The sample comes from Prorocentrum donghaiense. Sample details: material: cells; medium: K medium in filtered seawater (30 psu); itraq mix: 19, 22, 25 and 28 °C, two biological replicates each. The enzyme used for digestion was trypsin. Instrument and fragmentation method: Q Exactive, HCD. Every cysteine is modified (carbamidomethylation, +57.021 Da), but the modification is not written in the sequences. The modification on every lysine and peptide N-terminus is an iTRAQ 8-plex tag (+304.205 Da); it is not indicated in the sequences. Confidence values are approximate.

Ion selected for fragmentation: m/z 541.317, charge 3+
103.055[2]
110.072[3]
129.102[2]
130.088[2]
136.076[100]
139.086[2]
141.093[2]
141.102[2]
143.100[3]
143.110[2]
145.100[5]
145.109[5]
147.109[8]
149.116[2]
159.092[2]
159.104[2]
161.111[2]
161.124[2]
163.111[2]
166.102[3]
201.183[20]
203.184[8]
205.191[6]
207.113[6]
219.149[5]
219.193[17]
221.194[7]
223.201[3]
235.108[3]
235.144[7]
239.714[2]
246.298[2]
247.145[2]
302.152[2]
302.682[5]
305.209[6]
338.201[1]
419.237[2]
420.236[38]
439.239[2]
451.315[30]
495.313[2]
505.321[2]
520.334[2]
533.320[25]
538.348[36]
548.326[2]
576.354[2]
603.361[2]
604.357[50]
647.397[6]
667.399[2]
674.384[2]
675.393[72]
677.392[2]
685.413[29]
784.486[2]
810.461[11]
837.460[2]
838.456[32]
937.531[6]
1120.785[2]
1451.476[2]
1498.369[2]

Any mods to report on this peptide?
None to report.

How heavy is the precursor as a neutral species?
1620.929 Da, from (m/z − 1.00728) × 3.

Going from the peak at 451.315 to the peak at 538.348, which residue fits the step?
Between the peaks lies a gap of 87.033, matching serine (S), for which the residue mass is 87.032.

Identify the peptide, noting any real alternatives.
DIAAYVFSK
Match confidence: confident, 99%

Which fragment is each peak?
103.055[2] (?)
110.072[3] (?)
129.102[2] (?)
130.088[2] (?)
136.076[100] (imm. Y)
139.086[2] (?)
141.093[2] (?)
141.102[2] (?)
143.100[3] (?)
143.110[2] (?)
145.100[5] (?)
145.109[5] (?)
147.109[8] (?)
149.116[2] (?)
159.092[2] (?)
159.104[2] (?)
161.111[2] (?)
161.124[2] (?)
163.111[2] (?)
166.102[3] (?)
201.183[20] (?)
203.184[8] (?)
205.191[6] (?)
207.113[6] (internal-AY-28)
219.149[5] (internal-VF-28)
219.193[17] (?)
221.194[7] (?)
223.201[3] (?)
235.108[3] (internal-AY)
235.144[7] (?)
239.714[2] (?)
246.298[2] (?)
247.145[2] (internal-VF)
302.152[2] (?)
302.682[5] (?)
305.209[6] (intact tag)
338.201[1] (?)
419.237[2] (?)
420.236[38] (b_1)
439.239[2] (?)
451.315[30] (y_1)
495.313[2] (?)
505.321[2] (a_2)
520.334[2] (y_2-18)
533.320[25] (b_2)
538.348[36] (y_2)
548.326[2] (?)
576.354[2] (?)
603.361[2] (?)
604.357[50] (b_3)
647.397[6] (a_4)
667.399[2] (y_3-18)
674.384[2] (?)
675.393[72] (b_4)
677.392[2] (?)
685.413[29] (y_3)
784.486[2] (y_4)
810.461[11] (a_5)
837.460[2] (?)
838.456[32] (b_5)
937.531[6] (b_6)
1120.785[2] (?)
1451.476[2] (?)
1498.369[2] (?)